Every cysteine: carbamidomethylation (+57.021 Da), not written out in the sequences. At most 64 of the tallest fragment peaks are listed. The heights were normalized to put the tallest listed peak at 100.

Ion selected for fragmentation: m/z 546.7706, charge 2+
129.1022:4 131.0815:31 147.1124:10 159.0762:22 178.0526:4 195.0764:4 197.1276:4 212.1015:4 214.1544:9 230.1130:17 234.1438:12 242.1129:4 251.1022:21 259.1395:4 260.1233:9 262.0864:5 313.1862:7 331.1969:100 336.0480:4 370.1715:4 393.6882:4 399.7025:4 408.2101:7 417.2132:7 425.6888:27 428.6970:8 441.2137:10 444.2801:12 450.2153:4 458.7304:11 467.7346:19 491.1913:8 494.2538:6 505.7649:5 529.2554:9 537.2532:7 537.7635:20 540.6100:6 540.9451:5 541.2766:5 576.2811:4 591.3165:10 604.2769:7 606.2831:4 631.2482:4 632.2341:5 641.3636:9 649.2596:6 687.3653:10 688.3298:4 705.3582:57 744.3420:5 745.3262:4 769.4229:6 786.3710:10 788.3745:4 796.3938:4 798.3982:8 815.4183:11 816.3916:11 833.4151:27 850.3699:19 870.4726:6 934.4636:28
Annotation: {"331.1969": "y3", "705.3582": "y6", "131.0815": "a2", "934.4636": "y8", "833.4151": "y7", "159.0762": "b2", "537.7635": "precursor-H2O 2+", "467.7346": "y8 2+", "230.1130": "internal TQ", "234.1438": "y2", "444.2801": "y4", "816.3916": "y7-NH3", "458.7304": "y8-H2O 2+", "591.3165": "y5", "147.1124": "y1", "260.1233": "b3", "641.3636": "y6-CH4SO", "491.1913": "internal TQNM[Oxidation]", "408.2101": "y7-H2O 2+", "417.2132": "y7 2+", "313.1862": "y3-H2O", "769.4229": "y7-CH4SO", "494.2538": "y9-H2O 2+", "649.2596": "b6", "632.2341": "b6-NH3", "262.0864": "internal NM[Oxidation]", "129.1022": "y1-H2O", "212.1015": "internal TQ-H2O", "631.2482": "b6-H2O", "370.1715": "b4-H2O", "688.3298": "y6-NH3", "242.1129": "b3-H2O"}
Best match: SATQNM[Oxidation]IPSK, probability 0.99
Mods: oxidation on M6
Monoisotopic mass: 1091.5281 Da
Mass error: -1.3 ppm
Intensity explained: 67%
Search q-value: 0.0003

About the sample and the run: Digestion was done with trypsin. Data were collected with HCD fragmentation on LTQ Orbitrap Elite.